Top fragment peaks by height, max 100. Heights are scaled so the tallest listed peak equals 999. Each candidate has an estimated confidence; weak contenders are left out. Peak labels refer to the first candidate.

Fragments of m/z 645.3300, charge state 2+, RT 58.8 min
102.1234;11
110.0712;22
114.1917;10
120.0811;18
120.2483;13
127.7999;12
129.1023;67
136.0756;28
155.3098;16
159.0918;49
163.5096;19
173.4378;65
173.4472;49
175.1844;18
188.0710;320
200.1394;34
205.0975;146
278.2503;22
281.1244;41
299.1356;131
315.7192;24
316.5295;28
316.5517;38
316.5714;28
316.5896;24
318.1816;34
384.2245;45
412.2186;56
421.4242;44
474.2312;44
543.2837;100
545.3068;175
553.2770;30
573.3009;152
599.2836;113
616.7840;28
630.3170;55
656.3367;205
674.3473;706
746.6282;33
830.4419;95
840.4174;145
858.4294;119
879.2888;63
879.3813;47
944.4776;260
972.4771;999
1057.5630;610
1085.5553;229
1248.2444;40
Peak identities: 205.0975: y1 +W, 318.1816: y2 +L, 474.2312: b4, 573.3009: b5 +V, 674.3473: b6 +T, 858.4294: b8 +PS, 972.4771: b9 +N, 1085.5553: b10 +L, 543.2837: b10 2+, 599.2836: y5-NH3, 656.3367: b6-H2O, 840.4174: b8-H2O, 545.3068: a5, 830.4419: a8, 944.4776: a9, 1057.5630: a10, 281.1244: PSN-H2O internal, 299.1356: PSN internal, 412.2186: PSNL internal, 159.0918: imm W
Peptide call: RETSVTPSNLW
Match confidence: 99%
Not ruled out: none in contention
Mods: none | Bond coverage: 6 of 10 | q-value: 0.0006 | Precursor neutral mass: 1288.645 Da

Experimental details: Sample source (organism): Homo sapiens. Proteolytic digestion was not part of the sample preparation. Instrument used: Orbitrap Fusion.